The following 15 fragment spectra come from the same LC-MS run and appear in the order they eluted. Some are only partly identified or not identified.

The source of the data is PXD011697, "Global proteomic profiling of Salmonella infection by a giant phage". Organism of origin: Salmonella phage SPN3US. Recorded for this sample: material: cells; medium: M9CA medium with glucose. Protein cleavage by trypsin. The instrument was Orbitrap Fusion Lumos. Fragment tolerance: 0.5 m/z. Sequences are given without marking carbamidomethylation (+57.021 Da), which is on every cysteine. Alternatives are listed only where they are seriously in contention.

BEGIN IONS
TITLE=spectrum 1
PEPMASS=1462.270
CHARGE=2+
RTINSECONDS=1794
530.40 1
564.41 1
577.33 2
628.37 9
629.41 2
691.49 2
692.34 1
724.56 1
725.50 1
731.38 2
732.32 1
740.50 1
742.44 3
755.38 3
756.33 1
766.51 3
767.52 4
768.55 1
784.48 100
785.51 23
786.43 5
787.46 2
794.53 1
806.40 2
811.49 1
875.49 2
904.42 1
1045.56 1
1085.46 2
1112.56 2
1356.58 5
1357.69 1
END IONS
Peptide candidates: not identified

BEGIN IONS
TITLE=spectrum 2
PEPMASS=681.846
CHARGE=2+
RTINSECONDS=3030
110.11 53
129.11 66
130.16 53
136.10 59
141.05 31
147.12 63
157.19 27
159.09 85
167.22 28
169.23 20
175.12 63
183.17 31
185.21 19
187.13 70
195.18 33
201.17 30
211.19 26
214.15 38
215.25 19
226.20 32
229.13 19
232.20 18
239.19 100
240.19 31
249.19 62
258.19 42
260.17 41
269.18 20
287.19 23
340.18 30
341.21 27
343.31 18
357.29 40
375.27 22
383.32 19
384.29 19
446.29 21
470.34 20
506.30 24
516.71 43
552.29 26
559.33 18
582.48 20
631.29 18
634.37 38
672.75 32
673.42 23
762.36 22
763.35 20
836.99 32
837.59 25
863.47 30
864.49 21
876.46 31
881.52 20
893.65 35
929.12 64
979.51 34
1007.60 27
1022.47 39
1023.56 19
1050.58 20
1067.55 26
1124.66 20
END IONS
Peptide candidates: {"THTGQYDLWIK with an M+1 precursor": "strong, 95%"}
Mods: none
Intensity explained: 30%
Backbone bonds with an ion: 7 of 10
Identified fragments: 110.11: imm. H, 129.11: y(1)-H2O, 136.10: imm. Y, 147.12: y(1), 159.09: imm. W, 211.19: a(2), 239.19: b(2), 260.17: y(2), 340.18: b(3), 446.29: y(3), 559.33: y(4), 631.29: y(10)++, 1022.47: y(8), 1023.56: y(8) iso1

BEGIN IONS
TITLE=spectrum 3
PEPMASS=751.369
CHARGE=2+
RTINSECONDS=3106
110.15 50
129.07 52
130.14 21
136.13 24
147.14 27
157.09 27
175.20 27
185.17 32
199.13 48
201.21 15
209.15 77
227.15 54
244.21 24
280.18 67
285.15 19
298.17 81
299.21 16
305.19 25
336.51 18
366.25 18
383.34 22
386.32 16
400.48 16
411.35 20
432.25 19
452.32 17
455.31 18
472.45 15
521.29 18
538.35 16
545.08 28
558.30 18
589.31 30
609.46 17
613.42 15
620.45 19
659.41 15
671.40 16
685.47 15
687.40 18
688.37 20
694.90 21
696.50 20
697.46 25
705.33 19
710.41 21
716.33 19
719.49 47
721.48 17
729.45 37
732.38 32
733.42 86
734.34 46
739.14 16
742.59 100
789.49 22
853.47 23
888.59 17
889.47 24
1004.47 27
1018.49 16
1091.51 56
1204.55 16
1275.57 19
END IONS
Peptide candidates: {"[Delta:H(2)C(2)]-ISALSDNGEHFSAK": "moderate, 75%"}
Identified fragments: 110.15: imm. H, 129.07: y(1)-H2O, 147.14: y(1), 199.13: a(2), 201.21: y(2)-NH3, 209.15: b(2)-H2O, 227.15: b(2), 280.18: b(3)-H2O, 298.17: b(3), 305.19: y(3), 383.34: a(4), 411.35: b(4), 452.32: y(4), 589.31: y(5), 613.42: b(6), 710.41: b(7)-NH3, 742.59: prec-H2O++, 889.47: y(8), 1004.47: y(9), 1091.51: y(10), 1204.55: y(11), 1275.57: y(12)

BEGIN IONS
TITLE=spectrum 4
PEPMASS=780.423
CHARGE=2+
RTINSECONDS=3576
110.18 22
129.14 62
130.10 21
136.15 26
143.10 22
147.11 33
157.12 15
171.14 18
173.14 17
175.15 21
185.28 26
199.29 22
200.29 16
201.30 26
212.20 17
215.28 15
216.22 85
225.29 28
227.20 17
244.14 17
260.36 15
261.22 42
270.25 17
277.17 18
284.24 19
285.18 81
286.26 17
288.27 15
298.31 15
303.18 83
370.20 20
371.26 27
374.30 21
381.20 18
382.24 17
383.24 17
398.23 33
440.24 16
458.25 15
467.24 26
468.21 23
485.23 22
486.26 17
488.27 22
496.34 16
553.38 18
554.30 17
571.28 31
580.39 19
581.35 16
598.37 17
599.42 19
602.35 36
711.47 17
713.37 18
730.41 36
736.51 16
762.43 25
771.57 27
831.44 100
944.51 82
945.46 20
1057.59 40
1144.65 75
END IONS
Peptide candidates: {"TNSLSLLTQNNLNK": "very strong, 99%"}
Mods: none
Intensity explained: 55%
Backbone bonds with an ion: 12 of 13
Peptide ends: one end was not made by the enzyme
Identified fragments: 129.14: y(1)-H2O, 147.11: y(1), 216.22: b(2), 244.14: y(2)-NH3, 261.22: y(2), 285.18: b(3)-H2O, 303.18: b(3), 374.30: y(3), 398.23: b(4)-H2O, 485.23: b(5)-H2O, 488.27: y(4), 598.37: b(6)-H2O, 599.42: b(6)-NH3, 602.35: y(5), 711.47: b(7)-H2O, 713.37: y(6)-NH3, 730.41: y(6), 771.57: prec-H2O++, 831.44: y(7), 944.51: y(8), 945.46: y(8) iso1, 1057.59: y(9), 1144.65: y(10)

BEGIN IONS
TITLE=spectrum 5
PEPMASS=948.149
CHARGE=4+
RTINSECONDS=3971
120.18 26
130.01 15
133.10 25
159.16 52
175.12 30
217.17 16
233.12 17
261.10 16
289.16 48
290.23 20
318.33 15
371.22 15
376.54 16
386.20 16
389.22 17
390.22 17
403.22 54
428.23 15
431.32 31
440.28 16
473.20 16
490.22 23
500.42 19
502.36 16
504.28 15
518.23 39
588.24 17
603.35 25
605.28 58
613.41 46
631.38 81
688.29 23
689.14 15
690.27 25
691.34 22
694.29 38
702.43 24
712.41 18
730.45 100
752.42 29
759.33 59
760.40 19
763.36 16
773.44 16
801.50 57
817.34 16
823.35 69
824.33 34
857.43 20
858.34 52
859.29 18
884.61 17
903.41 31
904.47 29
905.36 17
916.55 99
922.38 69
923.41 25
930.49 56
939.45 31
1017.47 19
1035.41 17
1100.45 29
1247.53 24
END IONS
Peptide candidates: {"VVNDHEYGGEFWCQNSDVQGGSCQIVAM[Oxidation]SDNNR with an M+1 precursor": "strong, 85%"}
Mods: oxidation on M28
Intensity explained: 37%
Backbone bonds with an ion: 14 of 32
Identified fragments: 120.18: imm. F, 159.16: imm. W, 175.12: y(1), 289.16: y(2), 386.20: y(3)-NH3, 403.22: y(3), 428.23: b(4), 518.23: y(4), 588.24: y(5)-NH3, 605.28: y(5), 694.29: b(6), 752.42: y(6), 823.35: y(7), 824.33: y(7) iso1, 857.43: b(7), 922.38: y(8), 923.41: y(8) iso1, 1017.47: y(9)-H2O, 1035.41: y(9), 1100.45: b(10), 1247.53: b(11)

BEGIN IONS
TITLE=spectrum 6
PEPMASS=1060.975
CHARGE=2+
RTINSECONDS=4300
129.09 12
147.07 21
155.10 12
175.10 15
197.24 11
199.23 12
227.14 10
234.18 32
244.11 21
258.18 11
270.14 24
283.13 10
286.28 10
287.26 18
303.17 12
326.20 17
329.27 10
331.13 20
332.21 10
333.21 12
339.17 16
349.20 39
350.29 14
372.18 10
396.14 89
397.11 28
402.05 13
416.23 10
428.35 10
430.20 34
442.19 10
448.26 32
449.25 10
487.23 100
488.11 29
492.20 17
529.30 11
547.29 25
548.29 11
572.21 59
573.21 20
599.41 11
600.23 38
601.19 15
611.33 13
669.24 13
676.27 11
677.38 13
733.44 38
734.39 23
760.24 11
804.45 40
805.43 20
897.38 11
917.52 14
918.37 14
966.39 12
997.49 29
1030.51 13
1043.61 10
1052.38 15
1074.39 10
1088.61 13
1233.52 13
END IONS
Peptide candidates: {"[Delta:H(2)C(2)]-AGDCGICESDLLAGEVVDSK": "strong, 90%"}
Mods: an acetaldehyde adduct on the N-terminus
Intensity explained: 52%
Backbone bonds with an ion: 16 of 19
Identified fragments: 129.09: y(1)-H2O, 147.07: y(1), 155.10: b(2), 234.18: y(2), 270.14: b(3), 349.20: y(3), 430.20: b(4), 448.26: y(4), 449.25: y(4) iso1, 487.23: b(5), 488.11: b(5) iso1, 529.30: y(5)-H2O, 547.29: y(5), 548.29: y(5) iso1, 572.21: a(6), 600.23: b(6), 601.19: b(6) iso1, 676.27: y(6), 733.44: y(7), 734.39: y(7) iso1, 760.24: b(7), 804.45: y(8), 805.43: y(8) iso1, 917.52: y(9), 1030.51: y(10)

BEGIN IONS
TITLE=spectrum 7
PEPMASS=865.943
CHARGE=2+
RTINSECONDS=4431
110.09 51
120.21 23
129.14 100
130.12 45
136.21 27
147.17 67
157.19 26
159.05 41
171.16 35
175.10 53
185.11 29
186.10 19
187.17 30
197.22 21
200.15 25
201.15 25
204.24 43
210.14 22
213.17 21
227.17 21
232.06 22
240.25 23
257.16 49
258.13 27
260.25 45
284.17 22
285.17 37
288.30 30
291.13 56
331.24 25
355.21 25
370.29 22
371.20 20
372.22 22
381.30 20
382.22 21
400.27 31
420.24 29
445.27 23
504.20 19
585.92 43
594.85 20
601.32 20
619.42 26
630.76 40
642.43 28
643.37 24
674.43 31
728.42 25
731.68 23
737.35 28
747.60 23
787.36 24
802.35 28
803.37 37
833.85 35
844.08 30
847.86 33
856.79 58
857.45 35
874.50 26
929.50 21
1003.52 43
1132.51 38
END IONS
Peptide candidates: {"[Acetyl]-VDLTKEEAEAVSEIR": "moderate, 80%"}
Identified fragments: 157.19: y(1)-H2O, 175.10: y(1), 257.16: b(2), 288.30: y(2), 370.29: b(3), 504.20: y(4), 630.76: y(11)++, 674.43: y(6), 728.42: b(6), 803.37: y(7), 856.79: prec-H2O++, 874.50: y(8), 1003.52: y(9), 1132.51: y(10)

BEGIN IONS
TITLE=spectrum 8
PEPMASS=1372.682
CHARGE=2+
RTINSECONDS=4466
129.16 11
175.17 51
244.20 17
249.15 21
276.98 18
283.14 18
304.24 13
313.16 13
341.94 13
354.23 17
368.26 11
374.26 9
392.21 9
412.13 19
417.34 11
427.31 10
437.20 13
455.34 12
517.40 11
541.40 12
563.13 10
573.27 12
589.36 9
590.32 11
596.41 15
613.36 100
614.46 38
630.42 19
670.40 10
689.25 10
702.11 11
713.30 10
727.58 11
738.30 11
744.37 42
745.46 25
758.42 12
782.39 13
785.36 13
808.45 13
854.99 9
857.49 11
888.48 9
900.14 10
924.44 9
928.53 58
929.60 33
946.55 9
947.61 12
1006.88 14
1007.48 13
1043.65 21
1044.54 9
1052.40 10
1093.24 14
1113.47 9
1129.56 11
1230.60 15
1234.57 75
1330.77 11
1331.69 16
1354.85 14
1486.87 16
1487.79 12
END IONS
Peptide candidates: {"LYPANATTN[Deamidated]SSHGVTSVDAIMPVLER": "weak, 55%"}
Identified fragments: 175.17: y(1), 249.15: a(2), 276.98: b(2), 304.24: y(2), 374.26: b(3), 417.34: y(3), 427.31: b(4)-H2O, 541.40: b(5)-H2O, 596.41: y(5)-NH3, 613.36: y(5), 614.46: y(5) iso1, 630.42: b(6), 713.30: b(7)-H2O, 744.37: y(6), 745.46: y(6) iso1, 857.49: y(7), 928.53: y(8), 929.60: y(8) iso1, 947.61: b(9), 1007.48: y(19)++, 1043.65: y(9), 1044.54: y(9) iso1, 1230.60: a(12), 1234.57: y(24)++, 1330.77: y(12), 1486.87: y(14), 1487.79: y(14) iso1

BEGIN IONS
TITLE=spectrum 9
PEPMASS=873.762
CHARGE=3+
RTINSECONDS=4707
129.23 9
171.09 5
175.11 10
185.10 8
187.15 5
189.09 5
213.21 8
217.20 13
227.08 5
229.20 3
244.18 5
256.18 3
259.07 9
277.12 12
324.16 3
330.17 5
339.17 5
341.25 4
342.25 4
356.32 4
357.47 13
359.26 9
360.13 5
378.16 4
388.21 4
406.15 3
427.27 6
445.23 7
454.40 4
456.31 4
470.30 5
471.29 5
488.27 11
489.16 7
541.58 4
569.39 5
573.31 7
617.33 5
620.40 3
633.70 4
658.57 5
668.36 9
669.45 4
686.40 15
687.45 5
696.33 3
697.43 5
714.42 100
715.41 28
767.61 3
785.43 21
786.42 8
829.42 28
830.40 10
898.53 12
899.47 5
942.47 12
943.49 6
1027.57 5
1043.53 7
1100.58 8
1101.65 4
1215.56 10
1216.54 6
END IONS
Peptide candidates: {"TDLDKLVIEM[Oxidation]ETN[Deamidated]GTIDPEEAIR": "strong, 90%"}
Mods: oxidation on M10 and deamidation on N13
Intensity explained: 71%
Backbone bonds with an ion: 18 of 22
Identified fragments: 175.11: y(1), 189.09: a(2), 217.20: b(2), 330.17: b(3), 341.25: y(3)-H2O, 359.26: y(3), 427.27: b(4)-H2O, 445.23: b(4), 470.30: y(4)-H2O, 471.29: y(4)-NH3, 488.27: y(4), 573.31: b(5), 617.33: y(5), 668.36: b(6)-H2O, 686.40: b(6), 687.45: b(6) iso1, 696.33: y(6)-H2O, 697.43: y(6)-NH3, 714.42: y(6), 715.41: y(6) iso1, 785.43: b(7), 786.42: b(7) iso1, 829.42: y(7), 830.40: y(7) iso1, 898.53: b(8), 899.47: b(8) iso1, 942.47: y(8), 943.49: y(8) iso1, 1027.57: b(9), 1043.53: y(9), 1100.58: y(10), 1101.65: y(10) iso1, 1215.56: y(11), 1216.54: y(11) iso1

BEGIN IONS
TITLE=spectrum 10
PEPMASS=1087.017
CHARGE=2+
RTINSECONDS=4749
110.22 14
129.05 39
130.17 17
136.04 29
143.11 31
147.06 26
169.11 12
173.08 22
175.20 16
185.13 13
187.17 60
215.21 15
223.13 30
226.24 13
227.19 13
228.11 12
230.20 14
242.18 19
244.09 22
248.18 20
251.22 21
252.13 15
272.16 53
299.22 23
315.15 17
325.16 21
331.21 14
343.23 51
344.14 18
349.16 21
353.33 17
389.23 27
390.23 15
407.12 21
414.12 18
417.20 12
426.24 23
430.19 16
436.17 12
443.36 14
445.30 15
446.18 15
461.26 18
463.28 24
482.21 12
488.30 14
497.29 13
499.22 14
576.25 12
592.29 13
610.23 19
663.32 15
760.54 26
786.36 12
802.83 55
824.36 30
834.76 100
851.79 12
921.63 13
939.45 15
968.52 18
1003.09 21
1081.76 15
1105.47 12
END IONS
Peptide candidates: no reliable match

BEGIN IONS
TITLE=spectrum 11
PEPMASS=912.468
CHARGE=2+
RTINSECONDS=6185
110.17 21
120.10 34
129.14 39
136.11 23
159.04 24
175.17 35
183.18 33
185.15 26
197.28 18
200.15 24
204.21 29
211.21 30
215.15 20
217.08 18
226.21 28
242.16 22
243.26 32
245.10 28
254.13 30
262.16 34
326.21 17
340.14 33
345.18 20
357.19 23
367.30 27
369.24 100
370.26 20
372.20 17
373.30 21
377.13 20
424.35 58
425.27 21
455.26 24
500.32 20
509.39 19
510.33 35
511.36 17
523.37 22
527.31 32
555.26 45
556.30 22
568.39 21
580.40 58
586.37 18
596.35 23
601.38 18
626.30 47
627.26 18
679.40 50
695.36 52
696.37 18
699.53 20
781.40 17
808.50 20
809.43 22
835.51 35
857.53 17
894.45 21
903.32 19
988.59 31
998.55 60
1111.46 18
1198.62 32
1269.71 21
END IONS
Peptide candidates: {"[Delta:H(2)C(2)]-LNDWASIYGVVGVGYGK": "strong, 90%"}
Mods: an acetaldehyde adduct on the N-terminus
Intensity explained: 53%
Backbone bonds with an ion: 12 of 16
Identified fragments: 129.14: y(1)-H2O, 136.11: imm. Y, 159.04: imm. W, 204.21: y(2), 226.21: a(2), 254.13: b(2), 367.30: y(3), 369.24: b(3), 370.26: b(3) iso1, 424.35: y(4), 425.27: y(4) iso1, 523.37: y(5), 527.31: a(4), 555.26: b(4), 556.30: b(4) iso1, 580.40: y(6), 626.30: b(5), 627.26: b(5) iso1, 679.40: y(7), 695.36: b(6)-H2O, 808.50: b(7)-H2O, 809.43: b(7)-NH3, 835.51: y(9), 903.32: prec-H2O++, 998.55: y(10), 1198.62: y(12), 1269.71: y(13)

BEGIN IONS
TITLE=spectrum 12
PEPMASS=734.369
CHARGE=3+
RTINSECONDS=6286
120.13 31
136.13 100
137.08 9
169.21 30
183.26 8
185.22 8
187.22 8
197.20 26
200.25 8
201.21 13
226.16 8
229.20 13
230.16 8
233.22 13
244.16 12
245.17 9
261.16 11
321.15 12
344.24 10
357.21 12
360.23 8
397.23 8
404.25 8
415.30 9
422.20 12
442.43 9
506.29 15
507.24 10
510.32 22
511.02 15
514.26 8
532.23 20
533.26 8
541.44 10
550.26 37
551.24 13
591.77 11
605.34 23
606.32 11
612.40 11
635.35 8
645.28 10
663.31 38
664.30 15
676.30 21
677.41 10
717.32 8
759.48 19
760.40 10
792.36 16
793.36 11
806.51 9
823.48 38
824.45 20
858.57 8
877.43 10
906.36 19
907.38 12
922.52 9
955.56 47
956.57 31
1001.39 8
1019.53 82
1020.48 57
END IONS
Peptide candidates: {"[Acetyl]-YDTQIENIYPVFAVAM[Oxidation]LR": "strong, 90%"}
Mods: acetylation on the N-terminus and oxidation on M16
Intensity explained: 54%
Backbone bonds with an ion: 12 of 17
Identified fragments: 120.13: imm. F, 136.13: imm. Y, 321.15: b(2), 422.20: b(3), 506.29: y(4), 510.32: y(9)++, 532.23: b(4)-H2O, 550.26: b(4), 551.24: b(4) iso1, 591.77: b(9)++ or y(10)++, 605.34: y(5), 606.32: y(5) iso1, 635.35: a(5), 645.28: b(5)-H2O, 663.31: b(5), 664.30: b(5) iso1, 676.30: y(6), 677.41: y(6) iso1, 792.36: b(6), 823.48: y(7), 824.45: y(7) iso1, 906.36: b(7), 907.38: b(7) iso1, 922.52: y(8), 1001.39: b(8)-H2O, 1019.53: y(9) or b(8)

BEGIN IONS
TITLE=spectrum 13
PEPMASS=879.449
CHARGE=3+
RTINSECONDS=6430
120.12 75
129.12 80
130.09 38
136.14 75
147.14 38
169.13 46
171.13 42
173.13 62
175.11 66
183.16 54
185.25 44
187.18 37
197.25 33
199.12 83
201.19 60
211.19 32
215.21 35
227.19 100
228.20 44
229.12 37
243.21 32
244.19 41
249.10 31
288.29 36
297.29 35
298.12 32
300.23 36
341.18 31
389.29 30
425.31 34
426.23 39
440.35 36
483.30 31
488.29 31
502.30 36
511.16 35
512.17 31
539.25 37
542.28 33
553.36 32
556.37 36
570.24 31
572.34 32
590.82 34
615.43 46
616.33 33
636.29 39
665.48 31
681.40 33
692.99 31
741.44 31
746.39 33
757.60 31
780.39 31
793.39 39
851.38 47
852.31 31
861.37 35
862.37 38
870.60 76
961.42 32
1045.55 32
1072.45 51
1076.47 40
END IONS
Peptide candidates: {"LIAPSSGNIFINGQNTSAM[Oxidation]DTVTLR": "moderate, 80%"}
Identified fragments: 120.12: imm. F, 175.11: y(1), 199.12: a(2), 227.19: b(2), 288.29: y(2), 389.29: y(3), 488.29: y(4), 851.38: y(7), 852.31: y(7) iso1

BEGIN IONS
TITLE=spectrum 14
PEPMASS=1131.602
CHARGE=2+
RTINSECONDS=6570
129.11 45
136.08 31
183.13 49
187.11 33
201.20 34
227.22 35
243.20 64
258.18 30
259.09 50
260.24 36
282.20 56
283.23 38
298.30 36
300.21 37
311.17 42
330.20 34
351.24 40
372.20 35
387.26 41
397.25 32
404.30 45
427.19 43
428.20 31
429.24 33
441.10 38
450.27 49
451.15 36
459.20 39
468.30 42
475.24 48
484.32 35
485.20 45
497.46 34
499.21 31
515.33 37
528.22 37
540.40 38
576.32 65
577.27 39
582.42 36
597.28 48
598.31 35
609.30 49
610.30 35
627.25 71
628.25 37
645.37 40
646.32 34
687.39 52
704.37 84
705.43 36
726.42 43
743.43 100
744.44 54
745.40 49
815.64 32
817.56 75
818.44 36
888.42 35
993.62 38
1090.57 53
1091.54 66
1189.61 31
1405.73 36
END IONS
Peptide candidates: {"VSLEESVLSQVTTAIQTAQEK with an M+1 precursor": "very strong, 98%"}
Mods: none
Intensity explained: 29%
Backbone bonds with an ion: 12 of 20
Identified fragments: 129.11: y(1)-H2O, 187.11: b(2), 282.20: b(3)-H2O, 300.21: b(3), 404.30: y(3), 429.24: b(4), 475.24: y(4), 576.32: y(5), 645.37: b(6), 704.37: y(6), 705.43: y(6) iso1, 726.42: b(7)-H2O, 817.56: y(7), 818.44: y(7) iso1, 888.42: y(8), 1090.57: y(10), 1189.61: y(11)

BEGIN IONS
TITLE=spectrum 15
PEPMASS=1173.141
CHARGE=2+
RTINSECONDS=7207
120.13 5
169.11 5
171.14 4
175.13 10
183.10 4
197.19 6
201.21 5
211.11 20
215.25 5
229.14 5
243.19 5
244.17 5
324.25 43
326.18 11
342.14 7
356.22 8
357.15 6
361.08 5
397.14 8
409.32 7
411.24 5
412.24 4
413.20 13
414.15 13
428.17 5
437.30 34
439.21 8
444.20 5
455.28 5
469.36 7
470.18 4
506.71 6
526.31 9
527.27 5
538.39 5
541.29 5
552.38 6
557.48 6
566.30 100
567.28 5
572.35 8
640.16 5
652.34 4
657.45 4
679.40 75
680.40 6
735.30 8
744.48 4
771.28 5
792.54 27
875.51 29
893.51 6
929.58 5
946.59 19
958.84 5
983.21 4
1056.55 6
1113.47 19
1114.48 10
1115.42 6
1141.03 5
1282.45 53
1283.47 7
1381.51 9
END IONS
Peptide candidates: {"[Delta:H(2)C(2)]-IALIELITAVPESAYYGTPAAR": "strong, 90%"}
Mods: an acetaldehyde adduct on the N-terminus
Intensity explained: 67%
Backbone bonds with an ion: 14 of 21
Identified fragments: 175.13: y(1), 183.10: a(2), 211.11: b(2), 229.14: y(2)-NH3, 324.25: b(3), 397.14: y(4)-NH3, 409.32: a(4), 414.15: y(4), 437.30: b(4), 538.39: a(5), 566.30: b(5), 567.28: b(5) iso1, 572.35: y(6), 679.40: b(6), 680.40: b(6) iso1, 735.30: y(7), 792.54: b(7), 875.51: b(8)-H2O, 893.51: b(8), 946.59: b(9)-H2O, 1056.55: y(10), 1282.45: y(12), 1283.47: y(12) iso1, 1381.51: y(13)